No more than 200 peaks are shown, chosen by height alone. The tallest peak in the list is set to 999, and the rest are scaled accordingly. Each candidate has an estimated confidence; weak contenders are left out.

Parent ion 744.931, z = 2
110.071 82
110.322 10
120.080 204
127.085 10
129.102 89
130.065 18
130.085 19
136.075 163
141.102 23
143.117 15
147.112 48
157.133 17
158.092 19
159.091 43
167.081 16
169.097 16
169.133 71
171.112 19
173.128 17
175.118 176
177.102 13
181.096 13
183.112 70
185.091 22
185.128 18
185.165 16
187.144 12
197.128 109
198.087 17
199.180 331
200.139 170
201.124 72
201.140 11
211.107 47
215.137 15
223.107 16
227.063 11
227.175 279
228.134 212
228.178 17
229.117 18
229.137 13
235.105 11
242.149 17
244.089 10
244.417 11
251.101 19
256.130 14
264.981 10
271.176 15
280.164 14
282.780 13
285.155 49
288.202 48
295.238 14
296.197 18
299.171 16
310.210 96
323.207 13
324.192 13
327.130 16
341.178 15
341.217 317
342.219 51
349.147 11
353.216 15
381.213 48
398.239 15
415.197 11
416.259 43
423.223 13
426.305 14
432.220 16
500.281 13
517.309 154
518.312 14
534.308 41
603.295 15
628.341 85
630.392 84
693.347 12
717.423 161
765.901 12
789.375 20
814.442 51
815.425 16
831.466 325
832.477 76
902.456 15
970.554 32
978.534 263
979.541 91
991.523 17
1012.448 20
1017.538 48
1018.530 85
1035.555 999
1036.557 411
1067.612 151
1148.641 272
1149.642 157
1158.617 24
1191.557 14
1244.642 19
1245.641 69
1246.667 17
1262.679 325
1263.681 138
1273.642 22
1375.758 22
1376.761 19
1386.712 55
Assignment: ILNLGFNSLTQIR
Confidence in the match: 0.99
Modified residues: none
Elemental formula: C67H113N19O19
Theoretical neutral mass: 1487.8460 Da
Cleavages seen: 12 of 12
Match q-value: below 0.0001
Species: Mytilus edulis
Peaks accounted for: 120.080 Imm-F, 143.117 int LG-CO, 158.092 y1-NH3+, 171.112 int LG, 173.128 int SL-CO, 175.118 y1+, 183.112 int SL-H2O, 187.144 int LT-CO, 197.128 int LT-H2O, 199.180 a2+, 200.139 int LN-CO, 201.124 int SL, 201.140 int LN-CO 13C, 215.137 int LT, 227.175 b2+, 228.134 int LN, 228.178 b2+ 13C, 229.137 int LN 13C, 242.149 int QI, 271.176 y2-NH3+, 285.155 int NLG, 288.202 y2+, 323.207 b3-H2O+, 324.192 b3-NH3+, 341.217 b3+, 342.219 b3+ 13C, 349.147 int FNS, 398.239 int LNLG, 416.259 y3+, 432.220 int NLGF, 500.281 y4-NH3+, 517.309 y4+, 518.312 y4+ 13C, 630.392 y5+, 717.423 y6+, 814.442 y7-NH3+, 831.466 y7+, 978.534 y8+, 979.541 y8+ 13C, 1017.538 y9-H2O+, 1018.530 y9-NH3+, 1035.555 y9+, 1036.557 y9+ 13C, 1148.641 y10+, 1149.642 y10+ 13C, 1262.679 y11+, 1263.681 y11+ 13C, 1375.758 y12+, 1376.761 y12+ 13C

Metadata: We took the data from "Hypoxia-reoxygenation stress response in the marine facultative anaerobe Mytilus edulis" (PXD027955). The sample is from Mytilus edulis. The sample: material: digestive gland mitochondria; extract: phosphoprotein enrichment; treatment: hypoxia-reoxygenation (10 min anoxia, 15 min reoxygenation). The digesting enzyme was trypsin. Instrument | Q Exactive.